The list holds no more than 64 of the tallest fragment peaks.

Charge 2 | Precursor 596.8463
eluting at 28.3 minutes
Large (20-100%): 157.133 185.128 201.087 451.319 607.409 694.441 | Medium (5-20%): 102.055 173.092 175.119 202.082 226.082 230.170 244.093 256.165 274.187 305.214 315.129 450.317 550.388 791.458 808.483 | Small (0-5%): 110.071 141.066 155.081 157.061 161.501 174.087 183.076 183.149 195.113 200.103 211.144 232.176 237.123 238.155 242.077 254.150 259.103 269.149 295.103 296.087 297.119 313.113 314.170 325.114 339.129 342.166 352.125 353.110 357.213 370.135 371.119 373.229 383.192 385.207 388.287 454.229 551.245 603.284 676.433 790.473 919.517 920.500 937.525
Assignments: 451.319 -> y1, 185.128 -> b2, 157.133 -> a2, 607.409 -> y3, 201.087 -> AE internal, 694.441 -> y4, 550.388 -> y2, 256.165 -> b3, 808.483 -> y5, 173.092 -> AE-28 internal, 202.082 -> NS internal, 315.129 -> AEN internal, 791.458 -> y5-17, 226.082 -> EN-18 internal, 305.214 -> cleaved tag, 244.093 -> EN internal, 102.055 -> E immonium, 259.103 -> NSG internal, 174.087 -> NS-28 internal, 314.170 -> LAE internal, 676.433 -> y4-18, 357.213 -> a4, 937.525 -> y6, 385.207 -> b4, 920.500 -> y6-17, 919.517 -> y6-18, 238.155 -> b3-18, 790.473 -> y5-18, 297.119 -> AEN-18 internal, 183.076 -> AE-18 internal
Peptide: ALAENSGVK[TMTpro]
Assignment confidence: 99%
Modified residues: a TMTpro tag on K9 | Chemical formula: C45[13C]7H90N12[15N]2O17 | Calculated mass: 1191.6784 Da | Error: -0.3 ppm | Intensity explained: 81% | Taxon: Homo sapiens | Order taken from the database: A1-L2

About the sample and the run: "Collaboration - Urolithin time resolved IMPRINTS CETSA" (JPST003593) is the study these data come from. The biological material was derived from Homo sapiens. Experimental condition: strain: HEK293; material: cells; fraction: 2. The digesting enzyme was trypsin. Instrument: Q Exactive, HCD.